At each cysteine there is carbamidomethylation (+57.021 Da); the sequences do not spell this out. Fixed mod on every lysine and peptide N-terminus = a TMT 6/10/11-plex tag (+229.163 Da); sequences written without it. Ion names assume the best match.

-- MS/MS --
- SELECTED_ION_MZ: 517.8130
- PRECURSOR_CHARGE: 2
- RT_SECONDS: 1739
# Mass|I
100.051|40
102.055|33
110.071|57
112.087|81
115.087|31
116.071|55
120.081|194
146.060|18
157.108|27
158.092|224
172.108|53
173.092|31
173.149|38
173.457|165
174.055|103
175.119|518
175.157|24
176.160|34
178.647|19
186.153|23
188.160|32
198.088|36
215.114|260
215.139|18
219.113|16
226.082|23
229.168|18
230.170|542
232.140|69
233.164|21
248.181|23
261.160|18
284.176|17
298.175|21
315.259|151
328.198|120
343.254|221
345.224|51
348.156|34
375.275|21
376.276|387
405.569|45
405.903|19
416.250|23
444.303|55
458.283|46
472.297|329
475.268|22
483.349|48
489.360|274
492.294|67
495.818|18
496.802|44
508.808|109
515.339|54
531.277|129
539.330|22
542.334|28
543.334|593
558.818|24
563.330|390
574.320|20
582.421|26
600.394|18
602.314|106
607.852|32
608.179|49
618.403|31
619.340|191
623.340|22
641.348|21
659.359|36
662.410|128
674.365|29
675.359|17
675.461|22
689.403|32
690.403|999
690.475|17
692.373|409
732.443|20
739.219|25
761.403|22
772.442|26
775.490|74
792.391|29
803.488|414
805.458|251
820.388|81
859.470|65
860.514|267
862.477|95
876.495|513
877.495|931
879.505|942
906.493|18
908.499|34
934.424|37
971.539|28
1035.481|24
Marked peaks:
  102.055 Imm-E
  112.087 Imm-R-NH3
  120.081 Imm-F
  157.108 y1-H2O
  158.092 y1-NH3
  175.119 y1
  215.114 y2-NH3
  219.113 AF internal
  230.170 tag ion
  232.140 y2
  233.164 FL-CO internal
  261.160 FL internal
  315.259 a1
  328.198 y3-NH3
  343.254 b1
  345.224 y3
  348.156 EAF internal
  444.303 a2
  472.297 b2
  475.268 y4-NH3
  492.294 y4
  508.808 precursor-H2O²⁺
  515.339 a3
  543.334 b3
  563.330 y5
  662.410 a4
  674.365 y6-H2O
  690.403 b4
  692.373 y6
  775.490 a5
  803.488 b5
  860.514 b6
Peptide call: LEAFLGR
Confidence: almost certain, 99%
PTMs: only the fixed ones
Formula: C45[13C]4H80N11[15N]O12
Theoretical neutral mass: 1033.6123 Da
Intensity explained: 53%
Precursor neutral mass: 1033.611 Da
Order not fixed by the main ion series: none

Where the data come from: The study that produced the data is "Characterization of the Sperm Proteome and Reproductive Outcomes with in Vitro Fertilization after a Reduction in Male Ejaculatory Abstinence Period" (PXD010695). Sampled organism(s): Homo sapiens. The sample: material: sperm from semen; clinical group: normal. The protein sample was treated with trypsin for digestion. Peptides were fragmented with HCD and the spectra were recorded on Orbitrap Fusion.